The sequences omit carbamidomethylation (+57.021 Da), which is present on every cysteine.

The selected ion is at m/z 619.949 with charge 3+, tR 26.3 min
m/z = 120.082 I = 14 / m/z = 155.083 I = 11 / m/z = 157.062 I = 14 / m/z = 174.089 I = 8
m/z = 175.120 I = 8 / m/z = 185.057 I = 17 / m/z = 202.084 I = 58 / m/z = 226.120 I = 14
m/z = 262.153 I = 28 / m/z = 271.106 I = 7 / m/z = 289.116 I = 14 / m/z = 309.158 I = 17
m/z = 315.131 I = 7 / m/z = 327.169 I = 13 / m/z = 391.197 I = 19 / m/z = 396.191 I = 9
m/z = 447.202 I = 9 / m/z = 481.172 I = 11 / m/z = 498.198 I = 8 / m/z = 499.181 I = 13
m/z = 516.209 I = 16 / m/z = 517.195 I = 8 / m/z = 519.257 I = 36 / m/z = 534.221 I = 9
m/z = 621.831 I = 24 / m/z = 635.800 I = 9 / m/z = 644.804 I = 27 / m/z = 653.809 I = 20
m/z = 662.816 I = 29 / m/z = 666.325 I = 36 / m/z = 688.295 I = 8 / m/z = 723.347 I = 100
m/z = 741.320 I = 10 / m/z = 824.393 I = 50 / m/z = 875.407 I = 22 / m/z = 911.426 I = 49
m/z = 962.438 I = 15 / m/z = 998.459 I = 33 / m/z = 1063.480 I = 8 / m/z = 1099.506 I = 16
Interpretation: SNSSGTPGATSSTGFQESR
Chance of being right: 0.99
Modified residues: none | Theoretical neutral mass: 1856.8137 Da | Intensity explained: 77% | From protein: Transferrin receptor protein 2 (TFR2, Q9UP52) | Organism: Homo sapiens | Precursor neutral mass: 1856.825 Da | Order taken from the database: S1-N2, S4-T6, P7-G8
Peaks accounted for: y1 175.12, y2 262.15, y3 391.20, y4 519.26, y5 666.33, y6 723.35, y7 824.39, y8 911.43, y9 998.46, y10 1099.51, y13 2+ 662.82, b2 202.08, b3 289.12, b6 534.22, b8 688.30, y13-H2O 2+ 653.81, b2-NH3 185.06, b3-H2O 271.11, b6-H2O 516.21, b6-NH3 517.20, b9-H2O 741.32, a2 174.09, PG internal 155.08, PGA internal 226.12, TPGA internal 327.17, F immonium 120.08

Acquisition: The sample was obtained from Homo sapiens. Protease for the digest: trypsin. Fragmented by HCD.